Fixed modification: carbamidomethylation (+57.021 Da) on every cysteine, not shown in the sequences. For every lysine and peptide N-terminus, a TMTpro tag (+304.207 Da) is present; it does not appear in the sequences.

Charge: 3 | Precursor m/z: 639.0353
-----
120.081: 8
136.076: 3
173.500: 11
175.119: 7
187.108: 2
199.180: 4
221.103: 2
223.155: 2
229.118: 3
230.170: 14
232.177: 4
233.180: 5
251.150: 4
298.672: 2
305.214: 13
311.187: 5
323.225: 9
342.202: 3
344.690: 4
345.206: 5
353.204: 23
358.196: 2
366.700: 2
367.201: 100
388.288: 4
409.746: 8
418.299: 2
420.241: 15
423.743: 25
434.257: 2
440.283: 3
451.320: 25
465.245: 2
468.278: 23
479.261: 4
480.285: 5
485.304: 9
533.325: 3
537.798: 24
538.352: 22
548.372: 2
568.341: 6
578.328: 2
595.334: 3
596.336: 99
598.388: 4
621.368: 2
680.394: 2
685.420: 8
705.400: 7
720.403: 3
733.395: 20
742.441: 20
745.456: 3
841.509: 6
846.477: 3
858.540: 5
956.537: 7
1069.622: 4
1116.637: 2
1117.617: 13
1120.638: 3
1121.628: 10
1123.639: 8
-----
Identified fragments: 367.20 b3++, 596.34 b2+, 451.32 y1+, 423.74 b4++, 537.80 b6++, 468.28 b1+, 538.35 y2+, 733.40 b3+, 742.44 y4+, 305.21 whole tag, 685.42 y3+, 120.08 Imm-F, 956.54 y6+, 705.40 a3+, 568.34 a2+, 841.51 y5+, 480.29 b5++, 479.26 int HLID, 251.15 int HL, 1069.62 y7+, 846.48 b4+, 136.08 Imm-Y, 342.20 int LID, 440.28 a1+, 229.12 int ID, 358.20 b3-H2O++, 578.33 b2-H2O+, 223.16 int HL-CO
Proposed peptides:
- YQHLIDVGFSK [99%]
PTMs: only the fixed ones
Formula: C77[13C]14H141N17[15N]4O23
Precursor mass error: -1.0 ppm
Explained intensity: 69%
Bond coverage: 10 of 10
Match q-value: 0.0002
Species: Rattus norvegicus
Precursor neutral mass: 1914.084 Da
Stretches of unproven order: none

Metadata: Sampled organism(s): Rattus norvegicus. Sample details: material: whole brain. Proteolysis was carried out with trypsin. Instrument: Orbitrap Fusion (fragmentation by HCD).